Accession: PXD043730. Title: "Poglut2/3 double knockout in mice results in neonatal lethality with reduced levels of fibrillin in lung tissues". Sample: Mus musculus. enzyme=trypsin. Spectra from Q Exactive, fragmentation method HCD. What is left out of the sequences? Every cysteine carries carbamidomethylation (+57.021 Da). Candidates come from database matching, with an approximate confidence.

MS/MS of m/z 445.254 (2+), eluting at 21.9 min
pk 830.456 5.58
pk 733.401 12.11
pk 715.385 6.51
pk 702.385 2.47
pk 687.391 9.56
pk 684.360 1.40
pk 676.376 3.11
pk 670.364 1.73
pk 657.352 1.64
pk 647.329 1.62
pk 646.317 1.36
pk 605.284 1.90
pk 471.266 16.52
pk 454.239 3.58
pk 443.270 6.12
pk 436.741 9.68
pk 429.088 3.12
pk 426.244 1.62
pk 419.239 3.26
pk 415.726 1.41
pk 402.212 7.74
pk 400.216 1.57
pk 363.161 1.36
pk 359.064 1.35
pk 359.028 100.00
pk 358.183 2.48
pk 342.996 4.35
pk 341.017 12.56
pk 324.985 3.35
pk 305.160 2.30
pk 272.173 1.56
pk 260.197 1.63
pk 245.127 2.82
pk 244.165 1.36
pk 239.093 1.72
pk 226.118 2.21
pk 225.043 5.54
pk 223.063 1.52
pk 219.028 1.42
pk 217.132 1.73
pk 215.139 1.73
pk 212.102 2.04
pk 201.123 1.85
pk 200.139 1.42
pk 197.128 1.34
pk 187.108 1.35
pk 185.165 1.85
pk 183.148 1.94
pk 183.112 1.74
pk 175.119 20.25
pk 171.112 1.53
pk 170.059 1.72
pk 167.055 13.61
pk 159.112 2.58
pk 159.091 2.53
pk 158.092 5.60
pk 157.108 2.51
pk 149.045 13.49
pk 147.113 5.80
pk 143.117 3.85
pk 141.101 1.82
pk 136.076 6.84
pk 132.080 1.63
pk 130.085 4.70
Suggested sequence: RGGSLPFR
Chance of being right: 99%
Mods: none
Calculated mass: 888.4930 Da
Explained intensity: 31%
Cleavages seen: 5 of 7
Protein match: Basement membrane-specific heparan sulfate proteoglycan core protein (Hspg2, E9PZ16)
Location: 2664-2671
Neutral mass: 888.493 Da
Order taken from the database: G3-S4, P6-F7
Explained peaks: 175.119 = y1; 471.266 = b5; 733.401 = y7; 436.741 = precursor-NH3^2; 687.391 = a7; 402.212 = y3-NH3; 715.385 = b7; 443.270 = a5; 158.092 = y1-NH3; 454.239 = b5-NH3; 419.239 = y3; 676.376 = y6; 157.108 = y1-H2O; 358.183 = b4; 305.160 = y2-NH3